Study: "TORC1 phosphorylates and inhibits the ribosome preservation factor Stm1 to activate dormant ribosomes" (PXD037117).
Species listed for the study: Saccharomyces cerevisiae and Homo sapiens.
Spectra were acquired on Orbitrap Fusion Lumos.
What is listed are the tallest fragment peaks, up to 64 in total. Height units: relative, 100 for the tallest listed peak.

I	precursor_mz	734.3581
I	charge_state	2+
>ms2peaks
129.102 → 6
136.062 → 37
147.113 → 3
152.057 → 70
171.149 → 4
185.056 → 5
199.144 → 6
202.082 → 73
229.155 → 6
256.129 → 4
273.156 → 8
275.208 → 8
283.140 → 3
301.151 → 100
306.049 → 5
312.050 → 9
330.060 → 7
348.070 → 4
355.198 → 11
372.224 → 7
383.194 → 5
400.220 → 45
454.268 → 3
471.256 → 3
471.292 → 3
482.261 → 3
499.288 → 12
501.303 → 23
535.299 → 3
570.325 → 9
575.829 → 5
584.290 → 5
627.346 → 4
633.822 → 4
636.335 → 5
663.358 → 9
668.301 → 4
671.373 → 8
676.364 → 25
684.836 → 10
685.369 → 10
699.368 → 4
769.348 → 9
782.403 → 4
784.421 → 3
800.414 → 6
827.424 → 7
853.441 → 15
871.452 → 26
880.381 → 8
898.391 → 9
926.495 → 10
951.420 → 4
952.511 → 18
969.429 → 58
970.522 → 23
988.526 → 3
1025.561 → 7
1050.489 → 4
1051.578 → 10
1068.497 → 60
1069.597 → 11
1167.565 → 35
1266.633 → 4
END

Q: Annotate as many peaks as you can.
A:
  147.113 y1
  275.208 y2
  501.303 y4
  668.301 y5
  769.348 y6
  898.391 y7
  969.429 y8
  1068.497 y9
  1167.565 y10
  584.290 y10 2+
  1266.633 y11
  633.822 y11 2+
  202.082 b2
  301.151 b3
  400.220 b4
  499.288 b5
  570.325 b6
  699.368 b7
  800.414 b8
  129.102 y1-H2O
  671.373 y6-H3PO4
  880.381 y7-H2O
  871.452 y8-H3PO4
  951.420 y8-H2O
  970.522 y9-H3PO4
  1050.489 y9-H2O
  1069.597 y10-H3PO4
  535.299 y10-H3PO4 2+
  185.056 b2-NH3
  283.140 b3-H2O
  383.194 b4-NH3
  482.261 b5-NH3
  782.403 b8-H2O
  273.156 a3
  372.224 a4
  471.292 a5
  685.369 prec-H3PO4 2+
  171.149 int. VV-CO
  199.144 int. VV
  355.198 int. PEK

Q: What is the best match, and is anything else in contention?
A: SNVVVAETS(+79.97)PEKK
Match confidence: fairly high, 95%